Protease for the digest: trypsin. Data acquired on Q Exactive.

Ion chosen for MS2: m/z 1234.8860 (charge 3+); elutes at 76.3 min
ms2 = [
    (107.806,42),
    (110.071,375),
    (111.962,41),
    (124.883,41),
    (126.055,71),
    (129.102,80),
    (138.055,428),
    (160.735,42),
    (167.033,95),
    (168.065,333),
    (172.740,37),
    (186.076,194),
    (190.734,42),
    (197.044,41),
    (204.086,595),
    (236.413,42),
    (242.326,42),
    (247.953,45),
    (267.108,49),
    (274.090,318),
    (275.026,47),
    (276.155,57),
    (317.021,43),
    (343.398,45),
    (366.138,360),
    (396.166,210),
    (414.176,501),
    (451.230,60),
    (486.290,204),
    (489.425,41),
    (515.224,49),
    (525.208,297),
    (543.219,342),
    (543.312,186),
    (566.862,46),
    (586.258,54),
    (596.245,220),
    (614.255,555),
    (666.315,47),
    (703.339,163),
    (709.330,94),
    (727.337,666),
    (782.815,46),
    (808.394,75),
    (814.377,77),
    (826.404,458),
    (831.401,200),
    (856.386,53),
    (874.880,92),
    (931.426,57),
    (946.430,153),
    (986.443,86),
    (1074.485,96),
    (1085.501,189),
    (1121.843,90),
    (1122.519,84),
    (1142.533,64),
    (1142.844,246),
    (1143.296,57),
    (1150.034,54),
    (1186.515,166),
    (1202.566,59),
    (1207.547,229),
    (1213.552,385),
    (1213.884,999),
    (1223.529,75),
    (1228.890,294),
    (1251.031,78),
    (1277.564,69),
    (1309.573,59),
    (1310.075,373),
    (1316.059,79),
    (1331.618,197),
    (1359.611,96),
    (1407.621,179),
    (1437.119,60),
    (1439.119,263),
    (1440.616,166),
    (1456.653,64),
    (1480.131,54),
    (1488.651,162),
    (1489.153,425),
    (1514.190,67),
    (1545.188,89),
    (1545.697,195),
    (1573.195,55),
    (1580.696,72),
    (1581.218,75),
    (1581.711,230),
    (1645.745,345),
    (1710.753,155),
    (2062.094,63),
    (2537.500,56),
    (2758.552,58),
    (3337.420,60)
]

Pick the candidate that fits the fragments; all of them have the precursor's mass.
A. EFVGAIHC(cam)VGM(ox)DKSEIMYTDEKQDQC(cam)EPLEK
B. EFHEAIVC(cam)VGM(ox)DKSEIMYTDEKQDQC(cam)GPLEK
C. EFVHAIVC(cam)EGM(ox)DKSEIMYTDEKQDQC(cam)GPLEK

Answer: B, EFHEAIVC(cam)VGM(ox)DKSEIMYTDEKQDQC(cam)GPLEK. The number of matched b and y ions is 2 for A, 29 for B and 21 for C.

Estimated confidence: 99%
Interpreted peaks: 1213.884 = precursor-CH4SO+++ iso1 | 727.337 = b(6) | 614.255 = b(5) | 414.176 = b(3) | 826.404 = b(7) | 1489.153 = y(25)++ iso1 | 1213.552 = precursor-CH4SO+++ | 110.071 = H immonium | 543.219 = b(4) | 525.208 = b(4)-H2O | 1228.890 = precursor-H2O+++ | 1439.119 = y(24)++ | 1142.844 = y(29)+++ | 1207.547 = y(20)++ | 596.245 = b(5)-H2O | 396.166 = b(3)-H2O | 486.290 = y(4) | 831.401 = y(7) | 1331.618 = y(11) | 1545.697 = y(26)++ iso1 | 1085.501 = b(9) | 543.312 = y(5) | 1186.515 = b(20)++ | 703.339 = y(6) | 1488.651 = y(25)++ | 1710.753 = y(14) | 946.430 = y(8) | 1074.485 = y(9) | 709.330 = b(6)-H2O | 874.880 = b(15)++ | 1545.188 = y(26)++ | 986.443 = b(8) | 129.102 = y(1)-H2O | 1251.031 = b(21)++ | 814.377 = y(7)-NH3 | 808.394 = b(7)-H2O | 1277.564 = y(22)-CH4SO++ | 1456.653 = y(25)-CH4SO++ | 1142.533 = b(10) | 451.230 = int(HEAI) | 1202.566 = y(10) | 1309.573 = y(22)++ | 276.155 = y(2) | 931.426 = b(16)++ | 1480.131 = y(25)-NH3++ | 586.258 = a(5) | 1150.034 = y(19)++ | 267.108 = int(HE) | 515.224 = a(4) | 666.315 = y(11)++